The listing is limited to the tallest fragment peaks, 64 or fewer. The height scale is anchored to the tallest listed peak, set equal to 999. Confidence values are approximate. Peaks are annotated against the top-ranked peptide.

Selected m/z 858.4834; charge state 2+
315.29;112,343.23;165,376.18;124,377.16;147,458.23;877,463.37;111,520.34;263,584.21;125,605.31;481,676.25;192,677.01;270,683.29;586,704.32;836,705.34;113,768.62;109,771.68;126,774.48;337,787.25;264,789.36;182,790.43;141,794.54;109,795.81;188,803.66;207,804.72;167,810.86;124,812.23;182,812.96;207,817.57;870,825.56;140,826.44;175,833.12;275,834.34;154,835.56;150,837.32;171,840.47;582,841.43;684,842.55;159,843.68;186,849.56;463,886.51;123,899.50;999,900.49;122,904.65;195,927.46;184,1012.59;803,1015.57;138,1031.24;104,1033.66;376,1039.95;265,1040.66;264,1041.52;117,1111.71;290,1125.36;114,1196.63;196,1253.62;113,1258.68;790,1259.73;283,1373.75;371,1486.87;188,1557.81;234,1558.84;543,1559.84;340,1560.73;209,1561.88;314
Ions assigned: {"a1": 315.29, "b1": 343.23, "y1": 376.18, "b2": 458.23, "y2": 463.37, "y3": 520.34, "b3": 605.31, "y4": 683.29, "b4": 704.32, "b4 13C": 705.34, "y5-H2O": 794.54, "y5": 812.23, "b5": 817.57, "precursor-H2O++": 849.56, "b6-H2O": 886.51, "y6": 899.50, "y6 13C": 900.49, "b6": 904.65, "y7": 1012.59, "b7-H2O": 1015.57, "b7": 1033.66, "y8": 1111.71, "b8": 1196.63, "b9": 1253.62, "y9": 1258.68, "y9 13C": 1259.73, "y10": 1373.75}
Best hit: [+229.1629]-IDFVISEYGSK[+229.1629] (99%)
PTMs: a TMT 6/10/11-plex tag on the N-terminus and a TMT 6/10/11-plex tag on K11 | Calculated mass: 1714.9547 Da | Explained intensity: 55% | Bonds covered: 10 of 10 | Protein: Tetraspanin-19 (TSPAN19, P0C672) | Location: 122-132 | Neutral mass: 1714.952 Da | Residues whose order the peaks leave open: none

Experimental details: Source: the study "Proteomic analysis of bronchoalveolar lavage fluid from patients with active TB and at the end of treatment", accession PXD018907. Derived from Homo sapiens. The proteins underwent trypsin digestion. The spectra come from Orbitrap Fusion Lumos, and fragmentation was by CID. Fragment tolerance: 0.5 m/z.